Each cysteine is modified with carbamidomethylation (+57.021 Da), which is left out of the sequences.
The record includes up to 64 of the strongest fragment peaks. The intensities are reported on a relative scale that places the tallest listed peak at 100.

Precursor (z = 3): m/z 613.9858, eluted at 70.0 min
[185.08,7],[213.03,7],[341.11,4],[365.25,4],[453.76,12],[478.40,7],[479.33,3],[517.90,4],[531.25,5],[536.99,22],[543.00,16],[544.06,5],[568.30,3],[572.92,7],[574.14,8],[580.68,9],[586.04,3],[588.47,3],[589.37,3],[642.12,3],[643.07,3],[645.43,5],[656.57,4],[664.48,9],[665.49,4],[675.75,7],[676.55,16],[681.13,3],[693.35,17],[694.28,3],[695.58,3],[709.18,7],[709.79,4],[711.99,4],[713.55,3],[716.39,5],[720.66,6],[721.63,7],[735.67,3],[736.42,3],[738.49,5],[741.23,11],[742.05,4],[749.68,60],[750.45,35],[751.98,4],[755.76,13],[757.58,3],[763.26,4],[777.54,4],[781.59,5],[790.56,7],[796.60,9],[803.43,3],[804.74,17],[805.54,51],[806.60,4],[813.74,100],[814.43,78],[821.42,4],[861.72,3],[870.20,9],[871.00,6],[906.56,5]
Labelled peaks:
365.25	y3
478.40	y4
693.35	y6
821.42	y7
814.43	y14++
213.03	b2
341.11	b3
906.56	b8
453.76	b8++
574.14	b10++
803.43	y7-H2O
805.54	y14-H2O++
479.33	y4 isotope
694.28	y6 isotope
ID: VLQGLEIELQSQLSMK and an aluminium ion in place of three protons (+23.958 Da), position not fixed by the fragments (90%)
Protein match: Keratin, type I cytoskeletal 16 (KRT16, P08779)
Taxon: Homo sapiens
Precursor neutral mass: 1838.936 Da

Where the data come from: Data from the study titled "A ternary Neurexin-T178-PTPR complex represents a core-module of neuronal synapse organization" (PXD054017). Organisms in this study: Mus musculus and Rattus norvegicus. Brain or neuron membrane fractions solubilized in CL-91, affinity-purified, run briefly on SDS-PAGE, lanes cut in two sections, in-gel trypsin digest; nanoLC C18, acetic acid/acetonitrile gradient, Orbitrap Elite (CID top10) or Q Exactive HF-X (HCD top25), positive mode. Digestion of the proteins employed trypsin. Fragment m/z values are accurate only to about 0.5.